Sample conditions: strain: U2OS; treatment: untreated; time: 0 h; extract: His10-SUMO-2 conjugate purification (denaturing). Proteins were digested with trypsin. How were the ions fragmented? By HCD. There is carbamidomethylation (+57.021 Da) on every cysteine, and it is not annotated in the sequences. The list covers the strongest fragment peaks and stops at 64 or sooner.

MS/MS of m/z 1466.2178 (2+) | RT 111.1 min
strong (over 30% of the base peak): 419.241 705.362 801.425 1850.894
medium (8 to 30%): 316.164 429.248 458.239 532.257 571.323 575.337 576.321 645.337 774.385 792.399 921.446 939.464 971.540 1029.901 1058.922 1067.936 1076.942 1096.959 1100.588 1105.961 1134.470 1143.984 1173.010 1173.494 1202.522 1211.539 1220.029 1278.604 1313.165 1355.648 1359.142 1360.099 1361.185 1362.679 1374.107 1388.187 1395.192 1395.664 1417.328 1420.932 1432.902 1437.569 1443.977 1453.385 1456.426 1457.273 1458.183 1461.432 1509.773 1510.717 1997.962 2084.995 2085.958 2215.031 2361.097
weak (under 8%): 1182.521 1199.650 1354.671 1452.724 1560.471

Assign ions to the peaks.
int. PFA (316.164); y3 (419.241); int. PFAL (429.248); b4 (458.239); b5 (571.323); y5 (575.337); int. PFALF (576.321); int. PFALFE (705.362); y7 (801.425); y9 (971.540); y10 (1100.588); y11 (1199.650); y24++ (1395.192); y13 (1509.773); y16 (1850.894); y17 (1997.962); y18 (2084.995); y20 (2361.097)

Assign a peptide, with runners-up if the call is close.
* [Carbamyl]-VPFALFESFPEDFYVEGLPEGVPFR, 99%

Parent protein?
General transcription factor II-I (GTF2I, P78347), residues 757 to 781.

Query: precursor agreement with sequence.
With a calculated m/z of 1466.2156, the error comes to +1.5 ppm.